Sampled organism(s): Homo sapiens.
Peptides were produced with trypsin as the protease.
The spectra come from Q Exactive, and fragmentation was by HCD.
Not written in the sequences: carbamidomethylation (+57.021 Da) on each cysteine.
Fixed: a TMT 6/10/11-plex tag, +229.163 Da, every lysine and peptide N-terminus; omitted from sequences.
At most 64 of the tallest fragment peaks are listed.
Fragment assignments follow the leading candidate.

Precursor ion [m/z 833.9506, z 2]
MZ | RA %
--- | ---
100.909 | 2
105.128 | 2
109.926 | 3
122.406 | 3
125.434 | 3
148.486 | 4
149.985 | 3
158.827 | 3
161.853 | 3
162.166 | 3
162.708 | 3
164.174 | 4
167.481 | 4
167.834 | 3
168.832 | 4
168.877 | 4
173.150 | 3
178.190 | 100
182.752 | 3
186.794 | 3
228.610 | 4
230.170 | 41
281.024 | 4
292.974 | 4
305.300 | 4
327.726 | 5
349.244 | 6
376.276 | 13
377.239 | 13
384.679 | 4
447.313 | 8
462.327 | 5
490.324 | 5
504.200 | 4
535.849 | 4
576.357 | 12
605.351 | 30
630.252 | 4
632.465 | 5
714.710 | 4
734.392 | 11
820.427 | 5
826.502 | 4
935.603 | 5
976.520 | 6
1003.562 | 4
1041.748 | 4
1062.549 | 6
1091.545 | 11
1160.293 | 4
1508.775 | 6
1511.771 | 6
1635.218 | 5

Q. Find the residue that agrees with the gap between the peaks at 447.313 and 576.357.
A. gap=129.044; residue=glutamate (E); residue mass=129.043

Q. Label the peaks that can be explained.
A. 376.276 (y(1) +K), 447.313 (y(2) +A), 576.357 (y(3) +E), 820.427 (y(5) +ED), 1062.549 (y(7) +EL), 377.239 (b(1) +F), 490.324 (b(2) +L), 605.351 (b(3) +D), 734.392 (b(4) +E), 976.520 (b(6) +LE), 1091.545 (b(7) +D), 349.244 (a(1)), 462.327 (a(2)), 230.170 (cleaved tag)

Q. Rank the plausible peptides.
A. FLDELEDEAK (confidence 0.99)

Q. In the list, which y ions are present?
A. y1, y2, y3, y5 and y7.

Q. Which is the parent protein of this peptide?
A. Cytochrome c oxidase assembly factor 3 homolog, mitochondrial (COA3, Q9Y2R0), residues 84 to 93.

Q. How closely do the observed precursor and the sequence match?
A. The calculated m/z equals 833.9506; accordingly, the error equals 0.0 ppm.